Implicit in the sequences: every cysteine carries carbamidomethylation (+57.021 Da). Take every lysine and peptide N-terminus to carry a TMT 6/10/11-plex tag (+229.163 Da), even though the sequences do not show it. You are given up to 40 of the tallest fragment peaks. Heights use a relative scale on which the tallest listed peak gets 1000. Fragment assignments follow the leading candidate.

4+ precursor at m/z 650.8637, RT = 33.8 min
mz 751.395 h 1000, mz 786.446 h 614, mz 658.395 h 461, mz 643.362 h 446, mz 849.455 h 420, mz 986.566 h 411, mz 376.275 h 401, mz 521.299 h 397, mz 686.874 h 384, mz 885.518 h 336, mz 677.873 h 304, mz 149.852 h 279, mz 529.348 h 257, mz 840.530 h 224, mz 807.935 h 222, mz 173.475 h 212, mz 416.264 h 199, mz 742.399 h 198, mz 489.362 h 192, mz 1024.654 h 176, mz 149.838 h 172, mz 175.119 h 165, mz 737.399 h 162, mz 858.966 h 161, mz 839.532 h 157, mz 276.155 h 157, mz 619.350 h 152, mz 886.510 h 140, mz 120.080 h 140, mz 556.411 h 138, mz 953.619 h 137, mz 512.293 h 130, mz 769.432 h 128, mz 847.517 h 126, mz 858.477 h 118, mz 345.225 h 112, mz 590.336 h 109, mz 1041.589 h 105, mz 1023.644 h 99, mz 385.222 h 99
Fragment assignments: 751.395 is b12++, 786.446 is y7+, 658.395 is y6+, 643.362 is b10++, 849.455 is b14-H2O++, 986.566 is y9+, 521.299 is b8++, 686.874 is b11++, 885.518 is y8+, 677.873 is b11-H2O++, 529.348 is y5+, 807.935 is b13++, 416.264 is y4+, 742.399 is b12-H2O++, 175.119 is y1+, 120.080 is imm F, 512.293 is b8-H2O++, 769.432 is y7-NH3+, 858.477 is b14++, 345.225 is y3+, 1041.589 is b8+
Match: DRPTAALSPFSELTVQELAAVR
How sure: near certain
Mods: only the fixed ones
Calculated mass: 2599.4173 Da
Cleavages seen: 12 of 21
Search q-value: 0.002

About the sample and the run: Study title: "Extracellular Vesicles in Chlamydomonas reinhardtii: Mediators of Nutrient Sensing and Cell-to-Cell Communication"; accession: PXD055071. Taxonomy: Chlamydomonas reinhardtii. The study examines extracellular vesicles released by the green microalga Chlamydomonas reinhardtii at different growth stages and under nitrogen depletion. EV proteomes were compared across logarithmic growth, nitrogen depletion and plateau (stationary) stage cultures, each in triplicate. Sample details: material: extracellular vesicles from culture medium. Digestion protease: trypsin. Spectra were acquired by HCD fragmentation; the instrument was Orbitrap Fusion.